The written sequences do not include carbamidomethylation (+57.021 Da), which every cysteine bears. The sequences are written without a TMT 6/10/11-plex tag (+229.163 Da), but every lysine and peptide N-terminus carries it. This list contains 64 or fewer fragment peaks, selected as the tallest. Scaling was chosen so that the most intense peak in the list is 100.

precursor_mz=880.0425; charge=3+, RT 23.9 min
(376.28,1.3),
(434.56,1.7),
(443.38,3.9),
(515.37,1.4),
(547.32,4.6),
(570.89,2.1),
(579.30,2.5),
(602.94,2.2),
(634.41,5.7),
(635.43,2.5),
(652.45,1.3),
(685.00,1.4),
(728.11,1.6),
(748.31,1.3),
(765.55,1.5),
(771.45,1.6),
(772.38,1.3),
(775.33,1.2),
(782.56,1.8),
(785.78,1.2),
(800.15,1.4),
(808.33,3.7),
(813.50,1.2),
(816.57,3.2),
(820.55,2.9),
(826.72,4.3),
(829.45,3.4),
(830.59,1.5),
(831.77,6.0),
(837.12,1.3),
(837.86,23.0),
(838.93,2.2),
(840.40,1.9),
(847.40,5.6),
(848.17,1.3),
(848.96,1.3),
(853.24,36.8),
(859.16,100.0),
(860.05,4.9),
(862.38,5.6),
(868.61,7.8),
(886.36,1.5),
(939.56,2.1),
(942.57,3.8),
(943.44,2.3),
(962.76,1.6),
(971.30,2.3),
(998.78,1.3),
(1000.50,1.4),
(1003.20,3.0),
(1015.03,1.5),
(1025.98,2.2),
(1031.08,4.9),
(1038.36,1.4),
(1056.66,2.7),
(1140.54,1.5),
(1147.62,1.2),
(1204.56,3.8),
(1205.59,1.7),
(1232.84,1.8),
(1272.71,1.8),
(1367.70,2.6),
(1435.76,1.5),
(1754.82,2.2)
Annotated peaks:
mz,ion
443.38,y10++
547.32,y7
579.30,b3
602.94,y13++
634.41,y8
635.43,y8 isotope
829.45,b5
830.59,b5 isotope
942.57,b6
943.44,b6 isotope
1000.50,y11
1003.20,b15++
1056.66,b7
1204.56,y13
1205.59,y13 isotope
1367.70,y14
Interpretation: SM(+15.99)DSYLNQSYGM(+15.99)DNHSGGGGGSR
Probability correct: 99%
Modifications: oxidation on M2 and oxidation on M12
Molecular formula: C102[13C]4H161N32[15N]O42S2
Calculated monoisotopic mass: 2637.1023 Da
Mass error: +1.3 ppm
Cleavages seen: 10 of 22
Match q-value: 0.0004

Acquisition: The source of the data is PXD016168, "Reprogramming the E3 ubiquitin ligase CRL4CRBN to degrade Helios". The sample material stems from Homo sapiens. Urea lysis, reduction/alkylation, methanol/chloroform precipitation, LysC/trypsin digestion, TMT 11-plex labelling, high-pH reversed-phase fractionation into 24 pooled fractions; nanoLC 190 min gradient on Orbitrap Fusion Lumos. Sample details: run type: fraction series; strain: Jurkat; material: cells; health: T-cell acute lymphoblastic leukemia cell line; time: 4 hours; tmt channels: vehicle (DMSO) x3, ALV1 1 µM, ALV2 1 µM; fraction: 13. Digest: trypsin. Instrument and fragmentation method: Orbitrap Fusion Lumos, CID. Fragment masses are of low resolution, good to about 0.5 m/z.